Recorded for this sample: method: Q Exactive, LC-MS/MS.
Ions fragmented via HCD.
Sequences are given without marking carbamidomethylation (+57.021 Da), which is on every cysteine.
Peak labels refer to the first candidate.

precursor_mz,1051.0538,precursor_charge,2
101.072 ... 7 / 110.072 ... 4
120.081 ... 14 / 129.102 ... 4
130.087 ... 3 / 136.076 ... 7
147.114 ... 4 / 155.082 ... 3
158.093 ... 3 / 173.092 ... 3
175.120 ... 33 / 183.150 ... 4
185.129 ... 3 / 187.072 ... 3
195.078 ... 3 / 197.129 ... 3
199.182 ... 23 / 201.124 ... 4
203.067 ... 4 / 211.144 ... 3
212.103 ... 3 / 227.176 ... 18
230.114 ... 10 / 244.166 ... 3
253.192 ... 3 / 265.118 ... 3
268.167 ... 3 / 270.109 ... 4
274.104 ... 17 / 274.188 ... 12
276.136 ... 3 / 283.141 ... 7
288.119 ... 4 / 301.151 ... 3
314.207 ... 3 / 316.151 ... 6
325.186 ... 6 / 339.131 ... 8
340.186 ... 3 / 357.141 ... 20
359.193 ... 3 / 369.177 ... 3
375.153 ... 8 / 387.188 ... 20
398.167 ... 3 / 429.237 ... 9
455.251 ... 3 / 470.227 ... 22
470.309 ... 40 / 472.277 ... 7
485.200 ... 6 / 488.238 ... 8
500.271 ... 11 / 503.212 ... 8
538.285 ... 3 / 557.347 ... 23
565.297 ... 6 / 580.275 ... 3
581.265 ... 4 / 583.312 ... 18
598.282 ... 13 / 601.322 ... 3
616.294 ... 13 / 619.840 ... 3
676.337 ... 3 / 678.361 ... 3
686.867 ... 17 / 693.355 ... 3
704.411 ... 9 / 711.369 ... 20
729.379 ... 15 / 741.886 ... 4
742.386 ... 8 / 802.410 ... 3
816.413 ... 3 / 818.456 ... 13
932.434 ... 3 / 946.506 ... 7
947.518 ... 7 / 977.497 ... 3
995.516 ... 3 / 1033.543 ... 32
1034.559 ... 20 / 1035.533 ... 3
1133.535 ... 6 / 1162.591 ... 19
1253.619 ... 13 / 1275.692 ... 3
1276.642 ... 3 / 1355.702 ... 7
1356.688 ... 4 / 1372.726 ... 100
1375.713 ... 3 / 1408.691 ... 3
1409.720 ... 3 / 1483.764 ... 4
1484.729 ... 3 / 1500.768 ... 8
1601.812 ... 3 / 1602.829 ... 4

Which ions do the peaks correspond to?
175.120  y_1
274.188  y_2
470.309  y_4
557.347  y_5
704.411  y_6
818.456  y_7
946.506  y_8
1033.543  y_9
1162.591  y_10
1372.726  y_12
686.867  y_12^2+
1500.768  y_13
1601.812  y_14
227.176  b_2
314.207  b_3
429.237  b_4
500.271  b_5
601.322  b_6
729.379  b_7
158.093  y_1-NH3
1355.702  y_12-NH3
678.361  y_12-NH3^2+
1483.764  y_13-NH3
741.886  y_13-H2O^2+
742.386  y_13-NH3^2+
583.312  b_6-H2O
711.369  b_7-H2O
199.182  a_2
472.277  a_5
155.082  internal AT-H2O
173.092  internal AT
183.150  internal PL-CO
187.072  internal DA
197.129  internal PV
201.124  internal LS
203.067  internal SD
211.144  internal PL
212.103  internal TQ-H2O
230.114  internal TQ
270.109  internal DAT-H2O
274.104  internal SDA
283.141  internal ATQ-H2O
288.119  internal DAT
301.151  internal ATQ
316.151  internal LSD
340.186  internal PLE
375.153  internal SDAT
387.188  internal LSDA
101.072  imm(Q)
120.081  imm(F)

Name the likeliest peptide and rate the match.
ILSDATQPLESQNFSPVVR
Match probability: 99%
Also possible: none in contention

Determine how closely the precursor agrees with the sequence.
The error is +3.8 ppm relative to the theoretical m/z of 1051.0498.

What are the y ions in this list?
y1, y2, y4, y5, y6, y7, y8, y9, y10, y12, y13 and y14.

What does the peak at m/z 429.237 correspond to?
At m/z 429.237: b_4, corresponding to the first 4 residues (ILSD), charge 1+.